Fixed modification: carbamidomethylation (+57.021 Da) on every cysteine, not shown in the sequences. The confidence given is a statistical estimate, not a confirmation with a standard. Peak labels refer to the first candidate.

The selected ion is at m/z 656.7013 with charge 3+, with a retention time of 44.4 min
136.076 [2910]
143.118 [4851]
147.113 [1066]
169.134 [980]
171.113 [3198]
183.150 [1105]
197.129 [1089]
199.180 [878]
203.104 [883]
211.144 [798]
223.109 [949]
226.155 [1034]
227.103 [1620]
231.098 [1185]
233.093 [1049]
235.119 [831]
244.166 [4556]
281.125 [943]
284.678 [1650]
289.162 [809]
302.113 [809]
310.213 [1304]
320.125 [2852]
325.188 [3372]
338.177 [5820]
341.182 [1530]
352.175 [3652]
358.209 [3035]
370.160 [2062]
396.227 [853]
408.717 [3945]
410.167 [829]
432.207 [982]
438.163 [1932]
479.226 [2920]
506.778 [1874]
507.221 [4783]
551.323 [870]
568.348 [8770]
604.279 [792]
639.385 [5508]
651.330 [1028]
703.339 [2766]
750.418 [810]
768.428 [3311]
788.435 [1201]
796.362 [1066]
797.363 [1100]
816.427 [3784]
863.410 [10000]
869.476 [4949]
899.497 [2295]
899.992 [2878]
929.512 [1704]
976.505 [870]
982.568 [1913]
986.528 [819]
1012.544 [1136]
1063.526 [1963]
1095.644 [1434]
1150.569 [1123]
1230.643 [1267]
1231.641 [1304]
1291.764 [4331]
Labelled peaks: 568.348 is y5, 639.385 is y6, 869.476 is y8, 143.118 is a2, 507.221 is internal-PEE(me)H, 244.166 is y2, 1291.764 is y12, 325.188 is internal-PIN, 768.428 is y7, 171.113 is b2, 358.209 is y3, 899.992 is y16++ M+1, 703.339 is internal-PEE(me)HPV, 899.497 is y16++, 370.160 is internal-PEE(me), 982.568 is y9, 284.678 is y5++, 341.182 is y3-NH3, 1095.644 is y10, 310.213 is internal-PVL, 147.113 is y1, 226.155 is y2-H2O, 551.323 is y5-NH3, 396.227 is internal-APIN, 410.167 is internal-EE(me)H, 986.528 is b9, 750.418 is y7-H2O, 604.279 is internal-PEE(me)HP
Best candidate: VAPEE(me)HPVLLTEAPINPK
Chance of being right: 0.45
Lower-ranked matches: VAPE(me)EHPVLLTEAPINPK, 0.45
The doubt is over which residue is modified.
From protein: Uncharacterized protein (FUG_LOCUS421443, A0A2H3HM62)

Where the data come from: organism=Fusarium graminearum. Recorded for this sample: extract: stress granule-enriched fraction. Protease used: trypsin. Tandem mass spectra were obtained on Q Exactive.